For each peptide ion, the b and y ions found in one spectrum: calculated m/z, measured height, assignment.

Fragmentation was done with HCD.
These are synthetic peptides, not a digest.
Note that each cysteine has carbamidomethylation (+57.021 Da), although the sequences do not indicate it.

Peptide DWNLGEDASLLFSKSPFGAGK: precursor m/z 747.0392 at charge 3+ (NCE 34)
147.113 ... 20.0 [y1]
204.134 ... 19.0 [y2]
275.171 ... 12.0 [y3]
302.114 ... 100.0 [b2]
332.193 ... 21.0 [y4]
416.156 ... 46.0 [b3]
513.274 ... 10.0 [y10++]
569.816 ... 9.0 [y11++]
576.314 ... 63.0 [y6]
626.358 ... 13.0 [y12++]
663.346 ... 50.0 [y7]
669.874 ... 6.0 [y13++]
705.393 ... 16.0 [y14++]
762.906 ... 11.0 [y15++]
791.441 ... 21.0 [y8]
827.428 ... 6.0 [y16++]
855.938 ... 35.0 [y17++]
878.473 ... 46.0 [y9]
912.481 ... 17.0 [y18++]
969.502 ... 14.0 [y19++]
1025.542 ... 73.0 [y10]
1138.625 ... 46.0 [y11]
1251.710 ... 12.0 [y12]
1338.742 ... 10.0 [y13]

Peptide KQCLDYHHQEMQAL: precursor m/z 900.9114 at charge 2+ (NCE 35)
132.102 ... 23.4 [y1]
257.161 ... 36.4 [b2]
331.198 ... 9.1 [y3]
417.191 ... 13.0 [b3]
541.745 ... 26.0 [b8++]
605.775 ... 41.6 [b9++]
645.302 ... 33.8 [b5]
670.296 ... 100.0 [b10++]
735.816 ... 58.4 [b11++]
799.846 ... 33.8 [b12++]
835.364 ... 22.1 [b13++]
856.398 ... 36.4 [y7]
945.425 ... 49.3 [b7]
993.457 ... 14.3 [y8]
1082.484 ... 27.3 [b8]
1210.542 ... 14.3 [b9]

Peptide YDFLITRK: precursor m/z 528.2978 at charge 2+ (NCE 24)
147.113 ... 7.0 [y1]
279.098 ... 54.0 [b2]
303.214 ... 4.0 [y2]
389.253 ... 100.0 [y6++]
404.262 ... 35.0 [y3]
426.166 ... 42.0 [b3]
446.766 ... 20.0 [y7++]
517.346 ... 78.0 [y4]
539.250 ... 15.0 [b4]
630.430 ... 51.0 [y5]
652.334 ... 3.0 [b5]
777.498 ... 56.0 [y6]
892.525 ... 24.0 [y7]
909.483 ... 7.0 [b7]

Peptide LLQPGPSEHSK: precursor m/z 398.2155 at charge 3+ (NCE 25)
147.113 ... 4.0 [y1]
227.175 ... 25.0 [b2]
234.145 ... 10.0 [y2]
342.669 ... 19.0 [y6++]
355.234 ... 14.0 [b3]
371.180 ... 18.0 [y7++]
371.204 ... 7.0 [y3]
419.706 ... 100.0 [y8++]
483.736 ... 4.0 [y9++]
500.246 ... 4.0 [y4]
509.308 ... 2.0 [b5]
587.278 ... 8.0 [y5]
684.331 ... 17.0 [y6]
741.353 ... 22.0 [y7]
838.405 ... 17.0 [y8]

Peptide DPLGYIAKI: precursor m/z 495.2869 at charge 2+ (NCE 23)
132.102 ... 12.0 [y1]
213.087 ... 27.0 [b2]
260.197 ... 17.0 [y2]
326.171 ... 32.0 [b3]
331.234 ... 14.0 [y3]
383.193 ... 18.0 [b4]
389.247 ... 11.0 [y7++]
429.740 ... 14.0 [b8++]
437.773 ... 29.0 [y8++]
444.318 ... 15.0 [y4]
546.256 ... 14.0 [b5]
607.381 ... 19.0 [y5]
659.340 ... 15.0 [b6]
664.403 ... 100.0 [y6]
730.377 ... 32.0 [b7]
777.487 ... 34.0 [y7]
858.472 ... 12.0 [b8]